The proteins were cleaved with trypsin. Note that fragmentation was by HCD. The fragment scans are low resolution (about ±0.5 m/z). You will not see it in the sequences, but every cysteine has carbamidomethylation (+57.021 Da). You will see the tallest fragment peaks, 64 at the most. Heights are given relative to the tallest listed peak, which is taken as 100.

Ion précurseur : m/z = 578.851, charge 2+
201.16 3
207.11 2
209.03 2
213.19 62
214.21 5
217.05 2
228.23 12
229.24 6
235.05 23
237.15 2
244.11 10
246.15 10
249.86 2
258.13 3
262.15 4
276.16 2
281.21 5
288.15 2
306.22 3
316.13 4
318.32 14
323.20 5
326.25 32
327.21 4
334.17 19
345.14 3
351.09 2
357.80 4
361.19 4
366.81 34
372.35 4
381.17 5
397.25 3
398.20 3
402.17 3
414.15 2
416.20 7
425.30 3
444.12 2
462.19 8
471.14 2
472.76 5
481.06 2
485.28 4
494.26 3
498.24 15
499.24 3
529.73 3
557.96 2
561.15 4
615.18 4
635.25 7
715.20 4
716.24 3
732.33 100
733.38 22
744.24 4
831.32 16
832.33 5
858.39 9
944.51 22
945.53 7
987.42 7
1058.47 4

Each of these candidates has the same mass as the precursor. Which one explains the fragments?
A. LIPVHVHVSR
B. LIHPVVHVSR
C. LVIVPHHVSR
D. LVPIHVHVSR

LVIVPHHVSR, choice C. Matches among the b and y ions: 3 for A, 4 for B, 14 for C and 6 for D.

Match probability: 0.99
Annotation:
mz,ion
262.15,y2
361.19,y3
498.24,y4
635.25,y5
318.32,y5++
732.33,y6
366.81,y6++
831.32,y7
416.20,y7++
944.51,y8
472.76,y8++
213.19,b2
326.25,b3
425.30,b4
244.11,y2-H2O
397.25,a4
499.24,y4 iso1
733.38,y6 iso1
832.33,y7 iso1
945.53,y8 iso1